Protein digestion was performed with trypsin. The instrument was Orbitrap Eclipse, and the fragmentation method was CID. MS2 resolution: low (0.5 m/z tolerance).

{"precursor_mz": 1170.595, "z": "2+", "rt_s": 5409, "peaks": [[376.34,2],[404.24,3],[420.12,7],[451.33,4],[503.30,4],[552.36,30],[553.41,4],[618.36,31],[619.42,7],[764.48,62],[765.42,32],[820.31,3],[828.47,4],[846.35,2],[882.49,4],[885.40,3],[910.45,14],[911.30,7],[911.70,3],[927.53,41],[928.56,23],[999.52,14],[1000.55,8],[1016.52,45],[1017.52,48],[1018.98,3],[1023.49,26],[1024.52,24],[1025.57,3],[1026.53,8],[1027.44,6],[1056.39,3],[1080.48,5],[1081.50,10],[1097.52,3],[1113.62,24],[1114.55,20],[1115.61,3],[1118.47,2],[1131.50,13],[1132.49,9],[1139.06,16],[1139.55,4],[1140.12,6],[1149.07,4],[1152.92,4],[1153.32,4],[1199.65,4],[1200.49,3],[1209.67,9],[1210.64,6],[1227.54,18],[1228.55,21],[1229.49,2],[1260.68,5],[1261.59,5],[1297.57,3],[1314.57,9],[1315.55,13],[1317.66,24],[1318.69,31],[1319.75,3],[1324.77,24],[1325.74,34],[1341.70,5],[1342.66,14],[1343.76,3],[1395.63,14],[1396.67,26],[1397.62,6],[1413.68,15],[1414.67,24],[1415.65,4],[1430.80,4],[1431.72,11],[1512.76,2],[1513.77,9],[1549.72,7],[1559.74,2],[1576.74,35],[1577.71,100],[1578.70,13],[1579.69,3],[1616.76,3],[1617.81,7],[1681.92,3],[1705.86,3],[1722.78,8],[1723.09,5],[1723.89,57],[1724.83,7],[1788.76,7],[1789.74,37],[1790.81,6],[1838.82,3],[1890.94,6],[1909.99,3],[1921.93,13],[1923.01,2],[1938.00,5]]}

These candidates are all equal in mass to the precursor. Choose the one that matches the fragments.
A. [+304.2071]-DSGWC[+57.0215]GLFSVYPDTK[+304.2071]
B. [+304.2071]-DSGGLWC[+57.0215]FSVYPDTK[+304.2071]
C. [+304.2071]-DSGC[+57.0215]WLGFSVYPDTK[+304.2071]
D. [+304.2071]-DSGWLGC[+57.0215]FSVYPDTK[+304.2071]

The answer is C. Looking at matched b and y ions, we get 16 for A, 14 for B, 19 for C and 14 for D.

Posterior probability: 99%
What each peak is: b1 at 420.12, y1 at 451.33, y2 at 552.36, y2 isotope at 553.41, y4 at 764.48, y4 isotope at 765.42, a5 at 882.49, b5 at 910.45, b5 isotope at 911.30, y5 at 927.53, y5 isotope at 928.56, b6 at 1023.49, y6 at 1026.53, y6 isotope at 1027.44, b7 at 1080.48, y7 at 1113.62, y7 isotope at 1114.55, a8 at 1199.65, b8-H2O at 1209.67, b8-H2O isotope at 1210.64, b8 at 1227.54, y8 at 1260.68, y8 isotope at 1261.59, b9 at 1314.57, y9 at 1317.66, b10-H2O at 1395.63, b10-NH3 at 1396.67, b10-NH3 isotope at 1397.62, b10 at 1413.68, y10 at 1430.80, b11 at 1576.74, b13 at 1788.76